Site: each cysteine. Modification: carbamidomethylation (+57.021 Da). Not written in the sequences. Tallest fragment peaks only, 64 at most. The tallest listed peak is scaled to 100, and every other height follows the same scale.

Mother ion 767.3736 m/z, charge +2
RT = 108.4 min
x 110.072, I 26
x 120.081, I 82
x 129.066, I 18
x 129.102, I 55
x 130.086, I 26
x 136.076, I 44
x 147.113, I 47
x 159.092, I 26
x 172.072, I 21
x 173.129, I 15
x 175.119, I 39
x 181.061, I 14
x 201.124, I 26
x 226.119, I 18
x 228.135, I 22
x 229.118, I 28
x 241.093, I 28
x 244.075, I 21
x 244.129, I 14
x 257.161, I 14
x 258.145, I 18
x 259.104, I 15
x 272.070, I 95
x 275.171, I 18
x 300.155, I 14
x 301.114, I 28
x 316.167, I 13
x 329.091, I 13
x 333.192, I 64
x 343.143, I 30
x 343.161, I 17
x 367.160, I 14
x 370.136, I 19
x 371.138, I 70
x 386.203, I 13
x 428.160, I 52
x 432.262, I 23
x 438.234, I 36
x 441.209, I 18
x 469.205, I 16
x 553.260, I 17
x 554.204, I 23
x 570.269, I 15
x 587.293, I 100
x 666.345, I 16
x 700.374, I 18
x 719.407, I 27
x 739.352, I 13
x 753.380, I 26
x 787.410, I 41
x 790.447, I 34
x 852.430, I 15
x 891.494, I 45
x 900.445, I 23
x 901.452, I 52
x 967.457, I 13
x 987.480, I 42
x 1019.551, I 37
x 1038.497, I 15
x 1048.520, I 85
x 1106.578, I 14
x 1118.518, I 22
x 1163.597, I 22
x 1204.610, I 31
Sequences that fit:
#1 GNSAGVFNSLPWER (prob. 99%)
Modified residues: none
Molecular formula: C68H100N20O21
Explained intensity: 32%
Bond coverage: 9 of 13
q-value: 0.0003
Observed mass: 1532.733 Da
Order not fixed by the main ion series: G1-N2, G5-V6, P11-E13
Identified fragments: 175.119 (y(1)); 587.293 (y(4)); 700.374 (y(5)); 787.410 (y(6)); 901.452 (y(7)); 1048.520 (y(8)); 1204.610 (y(10)); 172.072 (b(2)); 259.104 (b(3)); 570.269 (y(4)-NH3); 241.093 (b(3)-H2O); 370.136 (b(5)-NH3); 469.205 (b(6)-NH3); 228.135 (int(AGV)); 120.081 (imm. F); 159.092 (imm. W)

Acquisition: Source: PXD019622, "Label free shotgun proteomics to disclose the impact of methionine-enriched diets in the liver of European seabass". Sample organism: Dicentrarchus labrax. Digestion enzyme: trypsin. Instrument: Q Exactive.